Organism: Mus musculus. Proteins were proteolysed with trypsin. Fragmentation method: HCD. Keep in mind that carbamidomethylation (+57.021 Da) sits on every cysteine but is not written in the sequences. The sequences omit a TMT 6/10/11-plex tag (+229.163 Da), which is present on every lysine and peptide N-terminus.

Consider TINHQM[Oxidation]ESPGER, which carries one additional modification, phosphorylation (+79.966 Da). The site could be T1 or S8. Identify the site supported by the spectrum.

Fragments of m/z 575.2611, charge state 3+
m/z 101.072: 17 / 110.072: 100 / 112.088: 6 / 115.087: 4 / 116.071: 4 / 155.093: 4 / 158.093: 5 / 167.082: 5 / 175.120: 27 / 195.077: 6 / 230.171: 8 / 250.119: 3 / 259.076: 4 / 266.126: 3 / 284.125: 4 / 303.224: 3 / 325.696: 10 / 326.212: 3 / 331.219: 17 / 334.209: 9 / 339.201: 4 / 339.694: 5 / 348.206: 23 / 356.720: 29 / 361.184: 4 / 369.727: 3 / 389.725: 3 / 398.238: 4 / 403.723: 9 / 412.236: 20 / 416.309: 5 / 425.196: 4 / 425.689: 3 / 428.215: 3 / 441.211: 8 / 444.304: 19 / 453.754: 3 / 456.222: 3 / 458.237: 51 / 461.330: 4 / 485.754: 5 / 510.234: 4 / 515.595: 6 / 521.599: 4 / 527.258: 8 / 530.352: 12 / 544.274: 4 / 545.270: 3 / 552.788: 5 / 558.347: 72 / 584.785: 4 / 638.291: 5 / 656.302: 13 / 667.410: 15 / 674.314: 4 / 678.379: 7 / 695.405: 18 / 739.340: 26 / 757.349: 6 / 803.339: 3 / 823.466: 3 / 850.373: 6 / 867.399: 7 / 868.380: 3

What is seen for b4 2+ at 348.206, b5 2+ at 412.236 and b3 at 558.347 fits S8 and does not fit T1. The answer is S8, corresponding to TINHQM[Oxidation]ES[Phospho]PGER.

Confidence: 99%
Fragment annotation: Imm-Q 101.072, Imm-H 110.072, Imm-R-NH3 112.088, y1-NH3 158.093, y1 175.120, tag ion 230.171, int HQ 266.126, int PGE 284.125, a1 303.224, b1 331.219, b4-H2O 2+ 339.201, b4-NH3 2+ 339.694, b4 2+ 348.206, y3 361.184, b5-NH3 2+ 403.723, b5 2+ 412.236, a2 416.309, y4-NH3 441.211, b2 444.304, y4 458.237, b6 2+ 485.754, y5-H3PO4 527.258, a3 530.352, b3 558.347, b8-H3PO4 2+ 584.785, y6-H3PO4 656.302, a4 667.410, b4-NH3 678.379, b4 695.405, y7-H3PO4 803.339, b5 823.466